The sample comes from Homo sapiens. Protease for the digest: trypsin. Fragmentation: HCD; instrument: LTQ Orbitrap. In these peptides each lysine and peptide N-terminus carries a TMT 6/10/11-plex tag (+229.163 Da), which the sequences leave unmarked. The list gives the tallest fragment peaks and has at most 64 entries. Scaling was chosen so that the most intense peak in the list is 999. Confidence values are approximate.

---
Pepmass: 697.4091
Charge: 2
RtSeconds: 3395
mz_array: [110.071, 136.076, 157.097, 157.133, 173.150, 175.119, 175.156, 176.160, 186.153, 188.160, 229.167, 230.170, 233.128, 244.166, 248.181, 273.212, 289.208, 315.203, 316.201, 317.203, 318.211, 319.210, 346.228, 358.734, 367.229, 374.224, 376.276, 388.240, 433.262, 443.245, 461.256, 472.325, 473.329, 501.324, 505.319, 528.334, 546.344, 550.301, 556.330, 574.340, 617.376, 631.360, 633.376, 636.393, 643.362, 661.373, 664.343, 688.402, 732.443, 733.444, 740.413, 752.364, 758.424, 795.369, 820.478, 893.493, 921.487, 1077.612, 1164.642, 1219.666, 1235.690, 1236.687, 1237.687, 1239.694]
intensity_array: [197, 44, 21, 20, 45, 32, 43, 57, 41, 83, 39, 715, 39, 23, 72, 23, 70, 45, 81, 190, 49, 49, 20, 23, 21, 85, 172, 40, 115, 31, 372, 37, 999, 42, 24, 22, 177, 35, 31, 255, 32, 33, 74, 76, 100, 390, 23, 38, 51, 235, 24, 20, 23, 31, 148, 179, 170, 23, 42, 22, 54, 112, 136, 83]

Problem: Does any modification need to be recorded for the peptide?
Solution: No modification to report.

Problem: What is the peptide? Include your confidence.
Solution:
- SGSISPYPK (confidence 99%)

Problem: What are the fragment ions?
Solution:
  136.076 immonium Y
  230.170 cleaved tag
  289.208 a_1
  317.203 b_1
  346.228 a_2
  367.229 y_4^2+
  374.224 b_2
  376.276 y_1
  433.262 a_3
  443.245 b_3-H2O
  461.256 b_3
  473.329 y_2
  546.344 a_4
  556.330 b_4-H2O
  574.340 b_4
  633.376 a_5
  636.393 y_3
  643.362 b_5-H2O
  661.373 b_5
  688.402 precursor-H2O^2+
  733.444 y_4
  740.413 b_6-H2O
  758.424 b_6
  820.478 y_5
  893.493 a_7
  921.487 b_7
  1077.612 y_8

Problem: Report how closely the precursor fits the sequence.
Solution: Theoretical m/z 697.4082; mass error +1.3 ppm.

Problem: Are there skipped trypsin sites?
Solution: None.